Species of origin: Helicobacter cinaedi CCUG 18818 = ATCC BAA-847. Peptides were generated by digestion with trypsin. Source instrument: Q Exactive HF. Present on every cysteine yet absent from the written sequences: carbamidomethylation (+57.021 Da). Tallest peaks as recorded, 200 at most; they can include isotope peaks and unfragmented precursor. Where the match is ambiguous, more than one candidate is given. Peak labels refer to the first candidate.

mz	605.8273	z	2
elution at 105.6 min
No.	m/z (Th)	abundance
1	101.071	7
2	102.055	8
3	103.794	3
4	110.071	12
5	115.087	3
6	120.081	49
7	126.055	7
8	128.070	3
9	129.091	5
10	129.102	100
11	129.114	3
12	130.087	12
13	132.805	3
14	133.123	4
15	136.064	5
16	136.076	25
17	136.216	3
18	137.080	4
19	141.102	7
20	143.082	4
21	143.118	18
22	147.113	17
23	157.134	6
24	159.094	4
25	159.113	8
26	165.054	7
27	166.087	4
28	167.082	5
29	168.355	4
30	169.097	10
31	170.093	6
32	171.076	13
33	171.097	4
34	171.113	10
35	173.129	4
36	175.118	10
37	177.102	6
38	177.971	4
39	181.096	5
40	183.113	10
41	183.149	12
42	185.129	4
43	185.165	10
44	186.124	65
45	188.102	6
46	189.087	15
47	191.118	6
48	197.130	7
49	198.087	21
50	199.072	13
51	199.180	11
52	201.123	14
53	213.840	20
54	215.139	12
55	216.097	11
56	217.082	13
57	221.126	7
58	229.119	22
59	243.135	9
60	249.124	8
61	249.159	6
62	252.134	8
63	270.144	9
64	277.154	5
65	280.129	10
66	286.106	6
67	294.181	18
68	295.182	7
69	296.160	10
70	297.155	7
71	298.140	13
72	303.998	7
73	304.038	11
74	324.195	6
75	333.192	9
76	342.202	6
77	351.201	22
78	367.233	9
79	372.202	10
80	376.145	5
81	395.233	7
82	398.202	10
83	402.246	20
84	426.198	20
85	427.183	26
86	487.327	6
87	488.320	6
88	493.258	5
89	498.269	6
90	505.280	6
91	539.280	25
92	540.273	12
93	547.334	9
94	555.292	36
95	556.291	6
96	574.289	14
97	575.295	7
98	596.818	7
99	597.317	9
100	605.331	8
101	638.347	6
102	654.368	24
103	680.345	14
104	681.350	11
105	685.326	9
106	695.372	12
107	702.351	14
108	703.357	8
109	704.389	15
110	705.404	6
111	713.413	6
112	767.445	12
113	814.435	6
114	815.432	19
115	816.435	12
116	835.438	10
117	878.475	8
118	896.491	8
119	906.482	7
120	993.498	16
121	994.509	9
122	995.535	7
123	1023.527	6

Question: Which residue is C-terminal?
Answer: Phenylalanine [F].

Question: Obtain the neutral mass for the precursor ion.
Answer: It is 1209.640 Da, since (m/z − 1.00728) × 2 gives that value.

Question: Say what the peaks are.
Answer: 166.087 is y_1, 294.181 is y_2, 351.201 is y_3, 498.269 is y_4, 555.292 is y_5, 654.368 is y_6, 767.445 is y_7, 896.491 is y_8, 216.097 is b_2, 277.154 is y_2-17, 333.192 is y_3-18, 878.475 is y_8-18, 198.087 is b_2-18, 199.072 is b_2-17, 297.155 is b_3-18, 298.140 is b_3-17, 426.198 is b_4-18, 427.183 is b_4-17, 539.280 is b_5-18, 540.273 is b_5-17, 638.347 is b_6-18, 695.372 is b_7-18, 101.071 is a_1, 188.102 is a_2, 596.818 is parent-18^2+, 597.317 is parent-17^2+, 342.202 is int(VEL), 102.055 is imm E, 120.081 is imm F, 295.182 is y_2 13C, 556.291 is y_5 13C

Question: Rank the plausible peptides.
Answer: QSVELVGFGKF [almost certain, 99%]